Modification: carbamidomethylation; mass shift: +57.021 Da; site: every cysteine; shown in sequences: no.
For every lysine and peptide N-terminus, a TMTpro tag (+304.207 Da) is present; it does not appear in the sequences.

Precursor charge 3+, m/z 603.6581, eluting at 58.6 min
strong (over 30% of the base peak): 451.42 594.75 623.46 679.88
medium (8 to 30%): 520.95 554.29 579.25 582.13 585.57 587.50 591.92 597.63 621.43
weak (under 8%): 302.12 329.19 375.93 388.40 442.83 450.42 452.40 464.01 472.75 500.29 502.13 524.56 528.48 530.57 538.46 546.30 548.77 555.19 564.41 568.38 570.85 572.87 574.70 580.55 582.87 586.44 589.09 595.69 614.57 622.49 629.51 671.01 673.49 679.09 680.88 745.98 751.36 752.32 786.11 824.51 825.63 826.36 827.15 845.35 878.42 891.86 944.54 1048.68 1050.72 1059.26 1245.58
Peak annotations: 451.42 y1 +K, 564.41 y2 +L, 621.43 y3 +G, 845.35 b4, 944.54 b5 +V, 472.75 b5^2+, 594.75 b7^2+ +DE, 1245.58 b8 +G, 623.46 b8^2+, 1048.68 y7-NH3, 587.50 a2, 622.49 y3 isotope
Proposed sequence: M[Oxidation]YETVDEGLK (0.99)
Mods: oxidation on M1
Precursor error: +0.1 ppm
Cleavages seen: 5 of 9
Source protein: Protein O-glucosyltransferase 3 (POGLUT3, Q7Z4H8)
Protein positions: 106-115

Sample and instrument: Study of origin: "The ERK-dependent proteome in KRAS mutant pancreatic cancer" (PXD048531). Material from Homo sapiens was analysed. Urea lysis, reduction/alkylation, LysC/trypsin digestion, TMTpro 16-plex labelling, high-pH RP fractionation (24 proteome fractions; Fe-NTA then TiO2 phosphoenrichment), nanoLC C18 120 min on Orbitrap Fusion Lumos, SPS-MS3 for proteome, HCD MS2 for phosphoproteome. Recorded for this sample: material: cultured cells; health: pancreatic ductal adenocarcinoma (KRAS mutant); extract: total peptides (global proteome); multiplexed conditions: SCH772984 1 uM vs vehicle (DMSO), 1 h and 24 h; fraction: 15. The protease used was trypsin. Instrument: Orbitrap Fusion Lumos, CID. Fragment masses are of low resolution, good to about 0.5 m/z.